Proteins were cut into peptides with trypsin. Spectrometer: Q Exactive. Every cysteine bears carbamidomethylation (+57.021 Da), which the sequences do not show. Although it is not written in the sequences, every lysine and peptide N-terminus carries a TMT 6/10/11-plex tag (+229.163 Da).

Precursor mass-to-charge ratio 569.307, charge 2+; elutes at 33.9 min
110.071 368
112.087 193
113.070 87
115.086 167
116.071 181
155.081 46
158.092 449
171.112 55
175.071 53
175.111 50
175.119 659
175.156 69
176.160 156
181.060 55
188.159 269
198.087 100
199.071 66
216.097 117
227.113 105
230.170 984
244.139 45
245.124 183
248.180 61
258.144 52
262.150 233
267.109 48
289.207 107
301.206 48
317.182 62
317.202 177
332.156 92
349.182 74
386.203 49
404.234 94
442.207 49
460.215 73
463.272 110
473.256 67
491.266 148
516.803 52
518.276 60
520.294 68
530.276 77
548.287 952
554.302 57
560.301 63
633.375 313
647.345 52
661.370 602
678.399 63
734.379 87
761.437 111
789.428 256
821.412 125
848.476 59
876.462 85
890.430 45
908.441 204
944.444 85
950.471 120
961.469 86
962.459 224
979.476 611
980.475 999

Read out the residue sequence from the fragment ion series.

The precursor ion (m/z 569.307, charge 2+) has a neutral mass of 1136.599 Da.

y ladder as read from the C-terminus, with water plus a proton (19.018) as the base:
y1 175.119: +156.101 = R
y2 262.150: +87.031 = S
y3 349.182: +87.032 = S
y ion 647.345: +298.163 = a gap, left open
y ion 734.379: +87.034 = S
y ion 821.412: +87.033 = S
Difference between MH+ and the last y ion: 316.19 = S with the terminal +229.16

b ladder, read from the N-terminal end, beginning with a proton (1.007):
b1 317.202: +316.195 = S with the terminal +229.16
b2 404.234: +87.032 = S
b3 491.266: +87.032 = S
b4 548.287: +57.021 = G
b5 661.370: +113.083 = L/I
b6 789.428: +128.058 = Q
b7 876.462: +87.034 = S
Step from the final b ion to the whole peptide (MH+ - H2O): 243.13 = tentatively R + S, order unknown

We match the spectrum to SSSGLQSSR, calculated mass 1136.599 Da. These steps cannot tell L from I.

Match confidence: 99%
Marked peaks: 175.119 = y1+, 262.150 = y2+, 349.182 = y3+, 647.345 = y6+, 734.379 = y7+, 821.412 = y8+, 317.202 = b1+, 404.234 = b2+, 491.266 = b3+, 548.287 = b4+, 661.370 = b5+, 789.428 = b6+, 876.462 = b7+, 158.092 = y1-NH3+, 244.139 = y2-H2O+, 245.124 = y2-NH3+, 332.156 = y3-NH3+, 460.215 = y4-NH3+, 473.256 = b3-H2O+, 530.276 = b4-H2O+, 289.207 = a1+, 463.272 = a3+, 520.294 = a4+, 633.375 = a5+, 761.437 = a6+, 560.301 = precursor-H2O++, 171.112 = internal-GL, 175.071 = internal-SS, 198.087 = internal-QS-H2O, 216.097 = internal-QS, 258.144 = internal-SGL, 386.203 = internal-SGLQ, 112.087 = imm R-NH3, 230.170 = intact tag